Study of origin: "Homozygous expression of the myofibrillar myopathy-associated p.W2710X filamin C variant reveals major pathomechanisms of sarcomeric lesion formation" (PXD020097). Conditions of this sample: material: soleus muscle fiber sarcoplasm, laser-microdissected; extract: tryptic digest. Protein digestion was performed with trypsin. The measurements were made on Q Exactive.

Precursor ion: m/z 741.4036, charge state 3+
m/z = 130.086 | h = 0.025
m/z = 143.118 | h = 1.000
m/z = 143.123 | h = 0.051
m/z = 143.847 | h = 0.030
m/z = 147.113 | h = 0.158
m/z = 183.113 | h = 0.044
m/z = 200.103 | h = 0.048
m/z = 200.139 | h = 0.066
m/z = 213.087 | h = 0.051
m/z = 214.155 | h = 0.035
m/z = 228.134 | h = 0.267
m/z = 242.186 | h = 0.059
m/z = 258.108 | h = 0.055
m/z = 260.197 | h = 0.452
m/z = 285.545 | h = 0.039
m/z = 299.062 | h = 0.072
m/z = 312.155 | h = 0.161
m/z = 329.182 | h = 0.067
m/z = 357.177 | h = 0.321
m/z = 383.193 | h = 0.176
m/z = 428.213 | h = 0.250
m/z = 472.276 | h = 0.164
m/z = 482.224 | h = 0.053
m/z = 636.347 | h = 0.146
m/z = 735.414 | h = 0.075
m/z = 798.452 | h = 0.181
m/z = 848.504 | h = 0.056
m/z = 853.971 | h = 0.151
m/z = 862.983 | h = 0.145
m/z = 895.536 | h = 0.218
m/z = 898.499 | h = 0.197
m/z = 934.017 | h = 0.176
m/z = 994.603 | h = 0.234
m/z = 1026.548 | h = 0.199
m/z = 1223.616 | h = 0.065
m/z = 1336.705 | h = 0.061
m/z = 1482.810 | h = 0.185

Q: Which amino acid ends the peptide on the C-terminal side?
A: It is lysine (K).

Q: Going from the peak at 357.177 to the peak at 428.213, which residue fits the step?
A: They sit 71.036 apart, and that matches alanine (A) (residue mass 71.037).

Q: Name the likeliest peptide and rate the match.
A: (+57.02)-LGEAAQLSC(+57.02)QIVGRPLPDIK (85%)

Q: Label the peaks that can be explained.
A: y1 +K (147.113) | y2 +I (260.197) | y4 +PD (472.276) | y8 (895.536) | y9 +V (994.603) | y13 (1482.810) | y14++ +L (798.452) | y19++ (1026.548) | b2 +(+57.02)-LG (228.134) | b3 +E (357.177) | b4 +A (428.213) | y1-NH3 (130.086) | y2-H2O (242.186) | y15-NH3++ (853.971) | a1 (143.118) | a2 (200.139) | a3 (329.182) | int(AQ) (200.103) | int(PD) (213.087) | int(GEA) (258.108)

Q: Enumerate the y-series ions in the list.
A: y1, y2, y4, y8, y9, y13, y14 and y19.

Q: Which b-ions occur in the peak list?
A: b2, b3 and b4.

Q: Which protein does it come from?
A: Titin (Ttn, A2ASS6), residues 32335 to 32354.

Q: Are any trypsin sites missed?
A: None present.